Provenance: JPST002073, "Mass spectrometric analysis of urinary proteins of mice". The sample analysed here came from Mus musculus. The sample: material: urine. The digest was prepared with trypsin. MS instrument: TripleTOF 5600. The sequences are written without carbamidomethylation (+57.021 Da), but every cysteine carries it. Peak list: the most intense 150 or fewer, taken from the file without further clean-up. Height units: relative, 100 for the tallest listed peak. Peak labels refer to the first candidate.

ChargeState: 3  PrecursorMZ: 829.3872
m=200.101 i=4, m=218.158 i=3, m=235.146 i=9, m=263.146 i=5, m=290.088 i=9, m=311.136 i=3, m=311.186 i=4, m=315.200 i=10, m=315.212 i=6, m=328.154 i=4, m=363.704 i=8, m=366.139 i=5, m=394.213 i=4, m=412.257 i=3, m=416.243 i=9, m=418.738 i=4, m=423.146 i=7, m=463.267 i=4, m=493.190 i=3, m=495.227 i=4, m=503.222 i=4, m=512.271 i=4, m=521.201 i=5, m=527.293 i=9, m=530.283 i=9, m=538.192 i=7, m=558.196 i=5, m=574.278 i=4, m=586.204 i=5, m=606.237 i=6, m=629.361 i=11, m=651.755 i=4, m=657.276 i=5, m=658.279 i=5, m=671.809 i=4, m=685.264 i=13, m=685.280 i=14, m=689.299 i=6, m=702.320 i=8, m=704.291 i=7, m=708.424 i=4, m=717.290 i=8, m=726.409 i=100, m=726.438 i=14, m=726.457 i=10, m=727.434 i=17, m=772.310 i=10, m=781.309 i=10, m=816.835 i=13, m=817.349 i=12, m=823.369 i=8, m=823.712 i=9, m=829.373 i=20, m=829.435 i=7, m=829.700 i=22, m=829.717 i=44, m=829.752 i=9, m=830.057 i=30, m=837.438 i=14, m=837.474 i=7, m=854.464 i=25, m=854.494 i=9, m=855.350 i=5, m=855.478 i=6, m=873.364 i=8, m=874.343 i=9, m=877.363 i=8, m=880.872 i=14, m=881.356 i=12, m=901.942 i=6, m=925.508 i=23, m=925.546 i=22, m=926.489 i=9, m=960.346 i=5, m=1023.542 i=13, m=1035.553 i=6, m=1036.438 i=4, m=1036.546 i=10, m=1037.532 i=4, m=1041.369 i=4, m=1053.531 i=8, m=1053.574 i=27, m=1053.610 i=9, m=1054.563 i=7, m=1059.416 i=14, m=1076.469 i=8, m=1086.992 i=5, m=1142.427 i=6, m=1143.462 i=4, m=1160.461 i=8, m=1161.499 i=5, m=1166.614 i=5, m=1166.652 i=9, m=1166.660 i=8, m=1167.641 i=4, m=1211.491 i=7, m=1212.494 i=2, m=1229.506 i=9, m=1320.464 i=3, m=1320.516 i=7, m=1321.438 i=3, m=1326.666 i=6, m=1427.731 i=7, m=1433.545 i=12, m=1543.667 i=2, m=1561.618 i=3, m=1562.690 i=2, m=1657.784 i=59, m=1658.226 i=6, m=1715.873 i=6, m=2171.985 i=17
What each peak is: int(QA) (200.101) | a2+ (235.146) | y3+ (315.200) | y7++ (363.704) | y4+ (416.243) | y8-H2O++ (418.738) | y9++ (463.267) | y5-H2O+ (512.271) | y10++ (527.293) | y5+ (530.283) | b4+ (538.192) | y6+ (629.361) | b5+ (685.264) | y7+ (726.409) | b6+ (772.310) | parent-H2O+++ (823.369) | y8-NH3+ (837.438) | y8+ (854.464) | b7-H2O+ (855.350) | y9+ (925.508) | y10-H2O+ (1035.553) | y10-NH3+ (1036.546) | y10+ (1053.574) | b9+ (1059.416) | b10-H2O+ (1142.427) | b10+ (1160.461) | y11+ (1166.652) | b11+ (1320.464) | y12+ (1326.666) | y13+ (1427.731) | b12+ (1433.545) | b13+ (1561.618)
Putative peptide: VYCDFSTGETCIQAQPVNTPAK
Assignment confidence: 99%
Mods: only the fixed ones | Cleavages seen: 14 of 21 | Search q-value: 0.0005 | Source protein: Collagen alpha-2(I) chain (Col1a2, Q01149) | Protein positions: 1199-1220 | Taxon: Mus musculus | Neutral mass: 2485.140 Da